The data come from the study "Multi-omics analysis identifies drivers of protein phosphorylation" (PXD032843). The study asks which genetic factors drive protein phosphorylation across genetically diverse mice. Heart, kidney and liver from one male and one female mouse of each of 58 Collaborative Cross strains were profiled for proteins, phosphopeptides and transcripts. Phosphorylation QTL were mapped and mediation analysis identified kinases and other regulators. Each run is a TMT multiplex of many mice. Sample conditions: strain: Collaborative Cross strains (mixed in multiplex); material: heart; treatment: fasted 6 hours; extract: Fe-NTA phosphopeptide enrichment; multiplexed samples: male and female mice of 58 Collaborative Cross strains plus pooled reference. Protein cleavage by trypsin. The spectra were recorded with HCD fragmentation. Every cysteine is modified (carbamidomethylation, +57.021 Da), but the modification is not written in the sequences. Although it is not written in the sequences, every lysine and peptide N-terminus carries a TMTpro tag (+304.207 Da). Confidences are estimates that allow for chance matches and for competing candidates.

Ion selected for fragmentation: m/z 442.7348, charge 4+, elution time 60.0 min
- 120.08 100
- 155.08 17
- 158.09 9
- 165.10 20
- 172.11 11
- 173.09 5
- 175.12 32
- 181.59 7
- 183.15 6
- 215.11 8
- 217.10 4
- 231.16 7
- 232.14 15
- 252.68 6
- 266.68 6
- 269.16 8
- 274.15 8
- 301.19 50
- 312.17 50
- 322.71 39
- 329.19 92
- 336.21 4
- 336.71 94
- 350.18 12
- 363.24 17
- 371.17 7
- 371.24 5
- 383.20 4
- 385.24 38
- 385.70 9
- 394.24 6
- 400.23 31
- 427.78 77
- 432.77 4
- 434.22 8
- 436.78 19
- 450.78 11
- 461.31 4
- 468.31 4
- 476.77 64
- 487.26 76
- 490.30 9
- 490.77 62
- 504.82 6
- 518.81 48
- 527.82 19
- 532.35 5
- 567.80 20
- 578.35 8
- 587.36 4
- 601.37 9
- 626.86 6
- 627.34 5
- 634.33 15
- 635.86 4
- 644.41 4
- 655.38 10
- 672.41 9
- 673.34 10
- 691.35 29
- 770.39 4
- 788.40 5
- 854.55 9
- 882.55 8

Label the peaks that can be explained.
* 120.08 = immonium F
* 155.08 = int. PG
* 158.09 = y1-NH3
* 165.10 = y3++
* 175.12 = y1
* 215.11 = y2-NH3
* 231.16 = b1++
* 232.14 = y2
* 266.68 = b2++
* 301.19 = b3-H3PO4++
* 312.17 = y3-NH3
* 329.19 = y3
* 336.71 = b4-H3PO4++
* 350.18 = b3++
* 383.20 = y4-NH3
* 385.24 = b5-H3PO4++
* 385.70 = b4++
* 400.23 = y4
* 434.22 = b5++
* 461.31 = b1
* 487.26 = y5
* 490.30 = b7-H3PO4++
* 490.77 = b6++
* 518.81 = b8-H3PO4++
* 532.35 = b2
* 567.80 = b8++
* 601.37 = b3-H3PO4
* 634.33 = y6
* 635.86 = b10-H3PO4++
* 672.41 = b4-H3PO4
* 673.34 = y7-H2O
* 691.35 = y7
* 770.39 = b4
* 788.40 = y8
* 882.55 = b6-H3PO4

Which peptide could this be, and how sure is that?
RAS[Phospho]APLPGFSAPGR
Certainty: 0.99
Competing matches: none close

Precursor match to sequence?
Taking 442.7361 as the calculated m/z, the error equals -3.0 ppm.

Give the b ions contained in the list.
b1, b2, b3, b4, b5, b6 and b8.